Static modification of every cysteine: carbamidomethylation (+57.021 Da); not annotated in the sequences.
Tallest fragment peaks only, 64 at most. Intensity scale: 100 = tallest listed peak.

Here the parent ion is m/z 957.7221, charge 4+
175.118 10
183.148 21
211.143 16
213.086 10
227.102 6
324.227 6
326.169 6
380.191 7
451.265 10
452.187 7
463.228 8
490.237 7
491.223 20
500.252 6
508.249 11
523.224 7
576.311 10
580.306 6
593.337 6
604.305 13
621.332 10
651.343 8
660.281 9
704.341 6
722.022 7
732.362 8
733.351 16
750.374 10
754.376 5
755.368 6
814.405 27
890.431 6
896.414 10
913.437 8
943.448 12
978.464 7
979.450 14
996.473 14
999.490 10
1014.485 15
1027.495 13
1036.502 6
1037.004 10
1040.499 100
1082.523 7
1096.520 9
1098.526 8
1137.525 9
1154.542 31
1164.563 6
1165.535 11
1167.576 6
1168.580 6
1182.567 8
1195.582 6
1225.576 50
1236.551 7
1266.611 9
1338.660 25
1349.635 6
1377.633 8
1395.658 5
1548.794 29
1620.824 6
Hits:
1. QLEHIEYTPAPDIIHEGAGHAPIIANPEYAEYLR (confident)
Chemical formula: C174H259N45O53 | Precursor mass error: -9.4 ppm | Matched intensity: 80% | Protein's organism: Flavobacterium johnsoniae | Order taken from the database: Q1-H4, P9-A10, P11-I13, H15-G19, H20-A21, P22-I23, Y32-L33
Peaks accounted for: y1 at 175.118, y3 at 451.265, y4 at 580.306, y5 at 651.343, y6 at 814.405, y7 at 943.448, y8 at 1040.499, y9 at 1154.542, y10 at 1225.576, y11 at 1338.660, y13 at 1548.794, b4 at 508.249, b5 at 621.332, b6 at 750.374, b7 at 913.437, b8 at 1014.485, b10 at 1182.567, b13++ at 754.376, b14 at 1620.824, b19++ at 1036.502, y9-NH3 at 1137.525, y23-NH3++ at 1266.611, b4-H2O at 490.237, b4-NH3 at 491.223, b5-NH3 at 604.305, b6-H2O at 732.362, b6-NH3 at 733.351, b7-NH3 at 896.414, b8-H2O at 996.473, b10-H2O at 1164.563, b12-NH3 at 1377.633, b19-H2O++ at 1027.495, b20-NH3++ at 1096.520, a5 at 593.337, int PI-CO at 183.148, int PI at 211.143, int PD at 213.086, int PE at 227.102, int PII at 324.227, int PDI at 326.169, int LEH at 380.191, int PDIIH at 576.311, b19++ iso1 at 1037.004

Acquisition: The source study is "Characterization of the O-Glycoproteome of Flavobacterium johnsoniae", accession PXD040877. Sample organism: Flavobacterium johnsoniae UW101. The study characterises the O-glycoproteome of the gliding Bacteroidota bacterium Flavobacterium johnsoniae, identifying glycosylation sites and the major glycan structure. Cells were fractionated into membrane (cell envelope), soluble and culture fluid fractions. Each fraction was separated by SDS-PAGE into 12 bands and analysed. The digestion used trypsin. Mass spectrometer: Orbitrap Fusion Lumos.